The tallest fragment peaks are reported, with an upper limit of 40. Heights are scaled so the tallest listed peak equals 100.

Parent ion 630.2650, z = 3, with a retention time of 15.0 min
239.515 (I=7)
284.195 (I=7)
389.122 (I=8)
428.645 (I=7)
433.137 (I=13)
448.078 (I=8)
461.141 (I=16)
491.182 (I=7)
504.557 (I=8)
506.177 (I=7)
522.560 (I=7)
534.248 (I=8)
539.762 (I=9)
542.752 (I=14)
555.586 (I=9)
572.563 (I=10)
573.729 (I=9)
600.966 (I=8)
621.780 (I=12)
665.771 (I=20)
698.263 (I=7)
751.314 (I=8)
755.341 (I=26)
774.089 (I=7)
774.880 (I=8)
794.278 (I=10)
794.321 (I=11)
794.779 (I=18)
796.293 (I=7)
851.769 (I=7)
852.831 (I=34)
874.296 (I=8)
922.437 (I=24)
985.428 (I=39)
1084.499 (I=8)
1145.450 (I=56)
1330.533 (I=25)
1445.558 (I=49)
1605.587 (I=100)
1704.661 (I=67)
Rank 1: ALVC[+57.0215]DGQPHC[+57.0215]TDGSDEK
Chance of being right: 90%
Mods: carbamidomethylation on C4 and carbamidomethylation on C10; Elemental formula: C74H117N23O31S2; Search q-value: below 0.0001; Neutral mass: 1887.773 Da
Marked peaks: y14+ = 1605.587, y15+ = 1704.661, y10+ = 1145.450, y13+ = 1445.558, y15++ = 852.831, y12+ = 1330.533, y12++ = 665.771, y14-NH3++ = 794.779, internal C[+57.0215]DGQ = 461.141, y7+ = 751.314, b3+ = 284.195

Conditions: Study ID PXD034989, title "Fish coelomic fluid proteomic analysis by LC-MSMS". Peptides were produced with trypsin as the protease. Data acquired on timsTOF Pro.